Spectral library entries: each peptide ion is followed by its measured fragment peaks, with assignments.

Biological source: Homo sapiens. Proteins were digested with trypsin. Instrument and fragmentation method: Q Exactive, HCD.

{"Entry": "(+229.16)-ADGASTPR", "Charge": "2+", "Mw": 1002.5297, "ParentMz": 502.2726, "mz": [140.082,158.092,175.119,186.153,212.140,230.170,248.181,255.145,272.171,273.212,288.203,301.206,356.193,416.234,424.737,463.767,472.772,473.255,480.259,493.265,493.783,494.274,516.298,534.345,544.291,561.271,588.310,603.330,613.312,631.324,688.341,703.337,704.380,714.361,732.372,788.435,805.392,846.411,847.413,849.420], "RelativeIntensity": [11,31,98,8,9,79,31,88,36,8,16,9,8,54,27,8,10,25,51,17,19,26,10,10,40,67,100,7,28,70,8,10,16,27,31,8,10,41,58,47], "ann": ["","y1-NH3","y1","","","cleaved tag","","y2-NH3","y2","a1","","b1","y3-NH3","b2","","","","b3","","precursor-H2O++","","","a4","","b4","","y6","a5","b5-H2O","b5","","y7","a6","b6-H2O","b6","","","","",""]}
Probability: 0.99

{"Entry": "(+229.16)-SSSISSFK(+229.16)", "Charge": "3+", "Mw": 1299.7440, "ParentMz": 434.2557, "mz": [120.081,136.076,143.118,147.076,173.149,175.119,188.159,207.113,230.170,236.639,248.181,289.207,315.259,317.202,343.254,358.228,365.239,375.273,376.238,376.276,386.224,387.280,404.233,445.259,456.338,461.255,463.272,471.297,473.256,491.266,523.344,558.345,576.356,604.351,610.377,661.388,673.371,691.382,697.409,760.405], "RelativeIntensity": [41,23,3,5,4,8,4,19,74,7,41,4,8,12,19,4,7,5,6,95,8,6,26,5,9,5,42,4,31,100,52,3,19,17,23,11,11,8,17,5], "ann": ["immonium F","","","","","","","","cleaved tag","","","a1","","b1","","","","","a2","y1","b2-H2O","","b2","","","","a3","","b3-H2O","b3","y2","","a4","b4","y3","","b5-H2O","b5","y4","b6-H2O"]}
Probability: 0.99

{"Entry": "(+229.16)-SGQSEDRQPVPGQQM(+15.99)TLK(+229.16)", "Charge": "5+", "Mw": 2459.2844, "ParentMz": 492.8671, "mz": [169.134,175.119,230.170,248.181,255.145,283.140,345.197,372.199,374.224,376.276,391.251,461.271,466.519,471.277,481.250,483.255,487.307,489.360,495.247,502.282,503.761,505.319,512.248,533.808,540.293,542.322,545.279,550.765,559.276,568.319,572.398,576.355,589.314,590.408,643.339,646.333,673.445,687.851,784.480,833.385], "RelativeIntensity": [9,6,21,7,6,15,7,5,16,53,19,10,5,9,9,10,9,19,54,18,8,22,15,8,11,32,39,6,100,7,24,6,5,8,5,33,18,8,9,7], "ann": ["","","cleaved tag","","","int(PGQ)","","","b2","y1","","","","","","","","y2","b7++","b3","","","","","","","","b8-NH3++","b8++","","y3-H2O","","b4","y3","","","y4-CH4SO","","","b6"]}
Probability: 0.90

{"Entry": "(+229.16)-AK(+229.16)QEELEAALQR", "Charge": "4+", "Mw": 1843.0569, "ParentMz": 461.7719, "mz": [143.118,167.055,175.119,225.042,230.170,235.119,248.181,286.151,301.207,303.178,315.739,329.736,341.017,359.028,379.768,393.765,402.254,411.268,416.261,429.088,440.279,444.289,458.286,487.299,508.811,522.307,522.808,533.327,538.282,558.335,565.354,579.349,581.351,629.874,643.871,649.351,651.364,669.366,687.378,720.387], "RelativeIntensity": [10,13,15,4,15,4,5,8,5,9,5,16,7,100,7,10,6,7,15,15,17,18,40,20,28,4,62,5,4,23,7,19,4,6,13,11,6,6,11,5], "ann": ["","","y1","","cleaved tag","","","y2-NH3","b1","y2","","b2++","","","","b3++","","","y3","","","","b4++","y4","","","b5++","","","y5","","b6++","","","b7++","","","y6-H2O","y6",""]}
Probability: 0.99

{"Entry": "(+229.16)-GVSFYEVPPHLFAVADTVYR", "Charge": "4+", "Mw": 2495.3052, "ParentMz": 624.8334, "mz": [120.081,136.076,175.119,223.156,230.171,235.119,247.144,248.181,251.150,321.157,344.214,376.276,378.218,437.252,445.256,457.298,473.293,475.345,481.299,538.299,562.378,586.341,592.413,653.326,671.854,687.388,724.363,725.440,743.392,744.443,755.431,779.120,779.453,800.474,894.470,912.468,1011.535,1041.538,1154.622,1291.678], "RelativeIntensity": [24,34,17,9,55,23,12,100,13,11,8,50,10,9,10,10,17,19,11,35,19,19,39,14,11,17,21,10,9,8,9,9,15,10,12,22,14,31,19,8], "ann": ["immonium F","immonium Y","y1","","cleaved tag","","","","","y2-NH3","","","","y3","int(PPHL)","","b3","","","y4","","","","y5","b10++","","y6","","y13++","","","","","","y8","b6","b7","y9","y10","y11"]}
Probability: 0.99

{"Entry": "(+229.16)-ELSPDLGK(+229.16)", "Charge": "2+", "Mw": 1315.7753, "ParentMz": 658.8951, "mz": [120.081,173.149,175.119,230.170,232.140,248.180,287.191,331.218,359.212,372.281,376.275,400.275,430.249,433.296,472.297,514.319,546.382,558.382,559.289,559.328,630.362,691.327,719.323,758.463,759.407,771.411,810.365,828.430,838.391,845.489,866.389,881.401,1158.521,1158.654,1159.500,1159.653,1161.540,1161.666,1162.488,1162.658], "RelativeIntensity": [25,10,43,100,9,19,10,17,29,12,29,10,9,9,15,10,18,35,11,16,16,9,14,19,19,19,12,11,10,9,12,12,9,11,11,12,10,9,21,22], "ann": ["","","","cleaved tag","","","","a1","b1","","y1","","","y2","b2","","y3","","","b3","","","","y5","","b5","","","","y6","","","","","","","","","",""]}
Probability: 0.99